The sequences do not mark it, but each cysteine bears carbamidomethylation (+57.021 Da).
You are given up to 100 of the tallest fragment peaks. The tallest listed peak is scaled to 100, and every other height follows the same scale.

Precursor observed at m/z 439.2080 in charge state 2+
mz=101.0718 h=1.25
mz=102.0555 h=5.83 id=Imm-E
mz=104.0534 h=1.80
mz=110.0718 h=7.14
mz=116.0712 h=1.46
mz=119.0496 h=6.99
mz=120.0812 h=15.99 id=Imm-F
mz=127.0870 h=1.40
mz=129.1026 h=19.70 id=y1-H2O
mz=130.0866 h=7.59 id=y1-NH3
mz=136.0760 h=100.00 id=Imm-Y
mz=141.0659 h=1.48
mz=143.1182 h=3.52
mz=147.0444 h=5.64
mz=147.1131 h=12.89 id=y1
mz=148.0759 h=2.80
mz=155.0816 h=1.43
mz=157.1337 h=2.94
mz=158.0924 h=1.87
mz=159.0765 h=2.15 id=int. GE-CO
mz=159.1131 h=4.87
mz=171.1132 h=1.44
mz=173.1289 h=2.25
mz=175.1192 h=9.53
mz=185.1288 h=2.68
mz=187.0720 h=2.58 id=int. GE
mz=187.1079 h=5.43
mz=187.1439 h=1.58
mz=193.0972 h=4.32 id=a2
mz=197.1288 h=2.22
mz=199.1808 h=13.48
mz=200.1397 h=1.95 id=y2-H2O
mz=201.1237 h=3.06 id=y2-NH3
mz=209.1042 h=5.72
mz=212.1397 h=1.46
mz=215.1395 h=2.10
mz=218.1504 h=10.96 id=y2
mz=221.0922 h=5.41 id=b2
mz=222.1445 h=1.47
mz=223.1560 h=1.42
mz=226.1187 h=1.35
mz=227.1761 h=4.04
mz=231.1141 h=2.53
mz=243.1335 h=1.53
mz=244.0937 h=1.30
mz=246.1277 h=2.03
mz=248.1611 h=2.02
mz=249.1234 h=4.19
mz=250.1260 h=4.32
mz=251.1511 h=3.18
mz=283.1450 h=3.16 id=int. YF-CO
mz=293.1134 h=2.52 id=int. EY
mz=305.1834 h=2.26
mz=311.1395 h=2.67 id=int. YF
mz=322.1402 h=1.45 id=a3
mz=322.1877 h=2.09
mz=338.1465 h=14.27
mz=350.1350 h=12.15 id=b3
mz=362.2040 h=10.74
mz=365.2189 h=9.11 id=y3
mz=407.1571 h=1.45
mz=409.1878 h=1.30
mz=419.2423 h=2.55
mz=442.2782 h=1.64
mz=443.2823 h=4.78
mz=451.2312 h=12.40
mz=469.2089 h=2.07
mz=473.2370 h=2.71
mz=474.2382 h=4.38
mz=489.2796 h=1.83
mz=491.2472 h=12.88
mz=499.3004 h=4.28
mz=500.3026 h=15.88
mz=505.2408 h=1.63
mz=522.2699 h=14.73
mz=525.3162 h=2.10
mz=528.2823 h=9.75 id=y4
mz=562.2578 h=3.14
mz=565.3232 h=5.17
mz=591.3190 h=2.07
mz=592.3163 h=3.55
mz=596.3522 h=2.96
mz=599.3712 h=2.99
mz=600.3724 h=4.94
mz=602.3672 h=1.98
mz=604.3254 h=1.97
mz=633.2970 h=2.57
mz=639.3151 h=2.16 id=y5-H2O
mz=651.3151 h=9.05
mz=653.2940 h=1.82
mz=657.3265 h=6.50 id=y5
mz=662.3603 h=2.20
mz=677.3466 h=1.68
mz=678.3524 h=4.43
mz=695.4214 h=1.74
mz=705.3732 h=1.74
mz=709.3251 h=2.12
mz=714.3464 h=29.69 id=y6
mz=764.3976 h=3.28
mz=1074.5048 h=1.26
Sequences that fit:
  YGEYFAK, 99%
Elemental formula: C43H56N8O12; Calculated mass: 876.4018 Da; Share of listed intensity explained: 48%; Bond coverage: 6 of 6; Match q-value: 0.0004; From protein: START domain-containing protein 10 (Tb03.27C5.510, Q57ZK9); Position in protein: 217-223; Measured neutral mass: 876.401 Da; Residues the ladder does not order: none

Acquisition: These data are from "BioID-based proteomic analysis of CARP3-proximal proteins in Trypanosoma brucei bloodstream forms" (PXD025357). The origin of the sample is Trypanosoma brucei. The sample: material: cells; time: bloodstream form. The proteins underwent trypsin digestion. Note that the instrument was Q Exactive. Charge deconvolution was applied to those fragments whose charge was readable.